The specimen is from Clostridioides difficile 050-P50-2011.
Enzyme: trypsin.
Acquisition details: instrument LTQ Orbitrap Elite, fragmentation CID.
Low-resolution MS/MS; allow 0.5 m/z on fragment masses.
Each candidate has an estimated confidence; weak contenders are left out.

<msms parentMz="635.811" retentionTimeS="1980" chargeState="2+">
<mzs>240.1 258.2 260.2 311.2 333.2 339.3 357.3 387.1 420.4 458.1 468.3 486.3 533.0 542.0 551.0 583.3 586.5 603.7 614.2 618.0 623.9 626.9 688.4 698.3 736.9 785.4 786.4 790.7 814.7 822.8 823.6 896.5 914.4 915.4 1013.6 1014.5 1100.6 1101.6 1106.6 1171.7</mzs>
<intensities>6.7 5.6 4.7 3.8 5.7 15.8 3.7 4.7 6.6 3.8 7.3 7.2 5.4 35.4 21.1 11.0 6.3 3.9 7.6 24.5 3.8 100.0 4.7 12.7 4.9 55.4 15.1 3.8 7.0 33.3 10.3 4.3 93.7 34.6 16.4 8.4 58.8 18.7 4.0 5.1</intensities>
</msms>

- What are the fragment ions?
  {"240.1": "b3-H2O", "258.2": "b3", "333.2": "y3", "339.3": "b4-H2O", "357.3": "b4", "420.4": "y4", "468.3": "b5-H2O", "486.3": "b5", "542.0": "y10-H2O^2", "551.0": "y10^2", "583.3": "y5", "586.5": "y11^2", "626.9": "prec-H2O^2", "688.4": "b7", "698.3": "y6", "785.4": "y7", "786.4": "y7 M+1", "896.5": "y8-H2O", "914.4": "y8", "915.4": "y8 M+1", "1013.6": "y9", "1014.5": "y9 M+1", "1100.6": "y10", "1101.6": "y10 M+1", "1106.6": "b11-H2O", "1171.7": "y11"}

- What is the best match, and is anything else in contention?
  VASVESDYSSVK
Certainty: 0.99